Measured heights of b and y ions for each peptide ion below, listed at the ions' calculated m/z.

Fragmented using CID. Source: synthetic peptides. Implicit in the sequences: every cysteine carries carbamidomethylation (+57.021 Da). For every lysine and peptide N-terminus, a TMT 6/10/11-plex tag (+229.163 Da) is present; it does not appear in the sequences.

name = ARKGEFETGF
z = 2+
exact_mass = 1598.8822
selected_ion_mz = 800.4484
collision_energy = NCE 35
|Mass|Abundance|Annotation|
|---:|---:|---:|
|1299.6895|4|y9|
|1276.7413|5|b7|
|1147.6989|4|b6|
|1143.5884|12|y8|
|1000.6304|7|b5|
|871.5878|2|b4|
|814.5663|1|b3|
|786.3304|1|y7|
|717.9089|46|b9(2+)|
|689.3982|26|b8(2+)|
|650.3484|7|y9(2+)|
|638.8743|100|b7(2+)|
|600.2664|2|y5|
|574.3530|17|b6(2+)|
|572.2978|1|y8(2+)|
|500.8188|73|b5(2+)|
|457.3084|6|b2|
|324.1554|1|y3|
|301.2073|4|b1|